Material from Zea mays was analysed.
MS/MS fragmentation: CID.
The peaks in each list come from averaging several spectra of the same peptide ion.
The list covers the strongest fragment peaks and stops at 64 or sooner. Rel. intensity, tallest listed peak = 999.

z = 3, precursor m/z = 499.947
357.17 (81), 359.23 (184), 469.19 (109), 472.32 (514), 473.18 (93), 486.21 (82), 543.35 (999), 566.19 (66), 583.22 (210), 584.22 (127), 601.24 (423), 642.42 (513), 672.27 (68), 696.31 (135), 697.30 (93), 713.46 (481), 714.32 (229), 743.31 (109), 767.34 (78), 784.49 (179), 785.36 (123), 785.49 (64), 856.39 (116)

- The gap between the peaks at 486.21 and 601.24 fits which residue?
  They sit 115.03 apart, and that matches aspartate (D) (residue mass 115.03).

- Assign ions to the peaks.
  359.23: y3, 472.32: y4, 543.35: y5, 642.42: y6, 713.46: y7, 784.49: y8, 357.17: b3, 486.21: b4, 601.24: b5, 714.32: b6, 785.36: b7, 856.39: b8, 469.19: b4-NH3, 583.22: b5-H2O, 696.31: b6-H2O, 697.30: b6-NH3, 767.34: b7-H2O, 473.18: internal DLED, 584.22: b5-H2O isotope, 785.49: y8 isotope

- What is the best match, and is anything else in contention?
  QDLEDIAAVALALR, 99%

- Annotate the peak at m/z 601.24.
  The peak at m/z 601.24 is b5: the first 5 residues (QDLED), charge 1+.

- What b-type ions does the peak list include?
  b3, b4, b5, b6, b7 and b8.

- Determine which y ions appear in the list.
  y3, y4, y5, y6, y7 and y8.